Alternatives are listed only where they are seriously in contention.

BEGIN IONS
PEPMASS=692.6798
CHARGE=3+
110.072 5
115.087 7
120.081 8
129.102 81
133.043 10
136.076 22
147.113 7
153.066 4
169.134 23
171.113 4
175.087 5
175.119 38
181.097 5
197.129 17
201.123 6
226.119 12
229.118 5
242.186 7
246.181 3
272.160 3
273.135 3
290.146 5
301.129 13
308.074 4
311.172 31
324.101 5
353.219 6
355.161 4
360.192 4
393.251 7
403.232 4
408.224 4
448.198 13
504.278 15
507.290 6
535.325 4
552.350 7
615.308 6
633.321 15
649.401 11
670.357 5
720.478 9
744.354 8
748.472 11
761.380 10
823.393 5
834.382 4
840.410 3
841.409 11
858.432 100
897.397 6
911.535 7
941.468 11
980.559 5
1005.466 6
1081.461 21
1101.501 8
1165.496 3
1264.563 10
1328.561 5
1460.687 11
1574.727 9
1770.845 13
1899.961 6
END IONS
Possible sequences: {"IKPVNPVYC(cam)M(ox)PQETIDR": "very strong, 98%"}
Molecular formula: C90H146N24O28S2; Precursor error: -0.2 ppm; Backbone bonds with an ion: 13 of 16; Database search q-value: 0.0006; Neutral mass: 2075.018 Da; Order not shown by the fragments: I1-K2, P3-N5
Marked peaks: y1 = 175.12, y2 = 290.15, y3 = 403.23, y4 = 504.28, y5 = 633.32, y6 = 761.38, y7 = 858.43, y8 = 1005.47, y9 = 1165.50, y10 = 1328.56, b2 = 242.19, b5 = 552.35, b6 = 649.40, b7 = 748.47, b8 = 911.54, y5-H2O = 615.31, y6-NH3 = 744.35, y7-NH3 = 841.41, y8-CH4SO = 941.47, y9-CH4SO = 1101.50, y10-CH4SO = 1264.56, y12-CH4SO = 1460.69, y13-CH4SO = 1574.73, y15-CH4SO = 1770.85, b5-NH3 = 535.33, a7 = 720.48, int PV-CO = 169.13, int PV = 197.13, int ID-CO = 201.12, int PQ = 226.12, int ID = 229.12, int C(cam)M(ox) = 308.07, int PVN = 311.17, int YC(cam) = 324.10, int PQE = 355.16, int PVY = 360.19, int PVNP = 408.22, int PVNPV = 507.29, int PVNPVY = 670.36, imm. C(cam) = 133.04, imm. Y = 136.08

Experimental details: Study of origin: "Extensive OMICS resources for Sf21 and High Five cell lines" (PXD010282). Species in the dataset: Spodoptera frugiperda and Trichoplusia ni. The sample: strain: Sf21; material: cells; extract: tryptic peptides, high pH reversed-phase prefractionated; method: MaxQuant Andromeda peak list, HCD FTMS. Peptides were produced with trypsin as the protease. These are deconvoluted peaks, so an ion of higher charge, the precursor included, can appear at its 1+ m/z.